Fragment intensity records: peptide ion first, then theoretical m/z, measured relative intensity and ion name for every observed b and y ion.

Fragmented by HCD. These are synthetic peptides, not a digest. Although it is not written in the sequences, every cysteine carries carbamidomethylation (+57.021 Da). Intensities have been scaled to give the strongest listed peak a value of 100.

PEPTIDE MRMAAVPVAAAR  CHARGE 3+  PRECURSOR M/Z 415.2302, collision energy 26
175.119:7 (y1)
246.156:3 (y2)
281.135:2 (b5++)
288.149:2 (b2)
292.679:87 (y6++)
317.193:11 (y3)
330.670:2 (b6++)
342.214:1 (y7++)
379.196:5 (b7++)
388.230:98 (y4)
487.299:44 (y5)
490.226:7 (b4)
561.264:98 (b5)
584.352:100 (y6)
660.332:97 (b6)
683.420:1 (y7)
757.385:1 (b7)
856.453:1 (b8)

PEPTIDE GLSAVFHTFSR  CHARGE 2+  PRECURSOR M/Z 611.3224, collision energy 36
171.113:34 (b2)
175.119:11 (y1)
258.145:34 (b3)
262.151:6 (y2)
324.167:20 (y5++)
329.182:12 (b4)
397.701:14 (y6++)
409.219:13 (y3)
428.250:4 (b5)
447.235:9 (y7++)
482.754:6 (y8++)
510.267:44 (y4)
524.267:1 (b10++)
526.270:13 (y9++)
575.319:1 (b6)
582.812:1 (y10++)
647.326:63 (y5)
712.378:1 (b7)
794.394:100 (y6)
893.463:39 (y7)
964.500:19 (y8)
1051.532:37 (y9)

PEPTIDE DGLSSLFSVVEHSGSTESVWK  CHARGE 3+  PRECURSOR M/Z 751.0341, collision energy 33
147.113:30 (y1)
173.056:21 (b2)
286.140:52 (b3)
333.192:62 (y2)
373.172:18 (b4)
519.293:12 (y4)
559.267:18 (y10++)
623.789:13 (y11++)
673.323:25 (y12++)
722.857:14 (y13++)
766.373:54 (y14++)
839.907:98 (y15++)
893.436:33 (y8)
896.449:47 (y16++)
939.965:58 (y17++)
980.468:48 (y9)
983.481:100 (y18++)
1117.527:38 (y10)
1246.570:26 (y11)
1345.638:30 (y12)
1531.739:12 (y14)